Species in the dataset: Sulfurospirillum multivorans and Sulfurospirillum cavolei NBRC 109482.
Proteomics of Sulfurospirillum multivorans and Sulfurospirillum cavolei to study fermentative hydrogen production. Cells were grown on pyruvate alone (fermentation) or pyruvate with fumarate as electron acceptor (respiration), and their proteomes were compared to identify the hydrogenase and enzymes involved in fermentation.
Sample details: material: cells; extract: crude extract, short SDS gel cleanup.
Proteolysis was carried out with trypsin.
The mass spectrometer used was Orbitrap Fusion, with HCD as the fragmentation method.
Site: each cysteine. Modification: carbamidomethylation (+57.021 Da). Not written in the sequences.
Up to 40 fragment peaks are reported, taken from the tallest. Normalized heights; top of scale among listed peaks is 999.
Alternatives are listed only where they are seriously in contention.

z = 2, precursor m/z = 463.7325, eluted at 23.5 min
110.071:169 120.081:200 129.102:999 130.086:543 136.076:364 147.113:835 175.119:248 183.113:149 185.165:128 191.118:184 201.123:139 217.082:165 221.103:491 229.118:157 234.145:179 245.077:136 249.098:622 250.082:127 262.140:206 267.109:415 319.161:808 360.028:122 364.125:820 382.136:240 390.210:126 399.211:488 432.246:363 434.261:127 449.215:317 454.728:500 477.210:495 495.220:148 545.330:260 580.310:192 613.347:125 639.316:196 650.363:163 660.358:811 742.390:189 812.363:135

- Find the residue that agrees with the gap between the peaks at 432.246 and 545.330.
  Here the gap is 113.084, a match for leucine or isoleucine (L/I) with its residue mass of 113.084.

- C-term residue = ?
  Lysine, i.e. K.

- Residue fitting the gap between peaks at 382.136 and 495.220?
  It works out to 113.084, which fits leucine or isoleucine (L/I) (residue mass 113.084).

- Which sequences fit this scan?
  1. EHDLIGDK, 99%

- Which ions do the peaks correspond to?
  * 110.07 = Imm-H
* 129.10 = y1-H2O
* 130.09 = y1-NH3
* 147.11 = y1
* 201.12 = int DL-CO
* 229.12 = int DL
* 249.10 = b2-H2O
* 262.14 = y2
* 267.11 = b2
* 319.16 = y3
* 364.13 = b3-H2O
* 382.14 = b3
* 390.21 = y7-H2O²⁺
* 399.21 = y7²⁺
* 432.25 = y4
* 454.73 = parent-H2O²⁺
* 477.21 = b4-H2O
* 495.22 = b4
* 545.33 = y5
* 660.36 = y6

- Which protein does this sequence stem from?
  Aspartate ammonia-lyase (aspA, A0A2D3W7Q4, Sulfurospirillum cavolei), residues 6 to 13; the same sequence is also encoded elsewhere (other genes: 2).

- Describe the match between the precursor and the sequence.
  The calculated m/z is 463.7325, so the error is -0.1 ppm.

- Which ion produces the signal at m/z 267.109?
  Assignment for m/z 267.109: b2, i.e. the first 2 residues (EH), charge 1+.